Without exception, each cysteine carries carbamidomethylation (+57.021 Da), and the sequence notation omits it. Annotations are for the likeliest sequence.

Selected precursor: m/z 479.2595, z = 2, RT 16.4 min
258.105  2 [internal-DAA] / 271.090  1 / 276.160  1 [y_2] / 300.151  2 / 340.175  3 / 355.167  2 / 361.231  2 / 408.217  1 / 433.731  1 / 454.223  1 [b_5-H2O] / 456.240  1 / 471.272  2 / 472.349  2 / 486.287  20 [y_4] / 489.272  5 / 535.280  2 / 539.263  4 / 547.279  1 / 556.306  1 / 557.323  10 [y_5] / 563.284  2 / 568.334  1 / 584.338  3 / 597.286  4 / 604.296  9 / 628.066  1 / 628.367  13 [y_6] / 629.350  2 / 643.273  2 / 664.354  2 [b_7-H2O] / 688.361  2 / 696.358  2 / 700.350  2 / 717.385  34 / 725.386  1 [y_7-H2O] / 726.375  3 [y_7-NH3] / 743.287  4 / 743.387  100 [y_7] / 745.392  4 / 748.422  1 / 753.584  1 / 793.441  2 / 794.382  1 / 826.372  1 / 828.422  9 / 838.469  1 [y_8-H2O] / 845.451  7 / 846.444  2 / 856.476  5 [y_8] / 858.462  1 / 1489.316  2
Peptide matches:
1. TLDAAPLEK | 99%
Monoisotopic mass: 956.5179 Da
Matched intensity: 56%
Cleavages seen: 6 of 8
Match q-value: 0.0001
Protein match: Uncharacterized protein (PDIGIT_LOCUS1236, A0A9W4U4I7)
Location: 24-32
Taxon: Periconia digitata
Precursor neutral mass: 956.504 Da
Stretches of unproven order: P6-L7, E8-K9

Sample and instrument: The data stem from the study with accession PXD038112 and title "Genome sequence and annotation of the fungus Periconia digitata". The sample was taken from Periconia digitata. Proteomic data were generated to support genome annotation of the fungus Periconia digitata, grown in several liquid media. Mycelium proteins were extracted sequentially with different buffers and analysed by LC-MS/MS. Sample details: strain: Y3 (CNCM I-4278); material: mycelium. Cleaved with trypsin. MS/MS acquired on timsTOF Pro.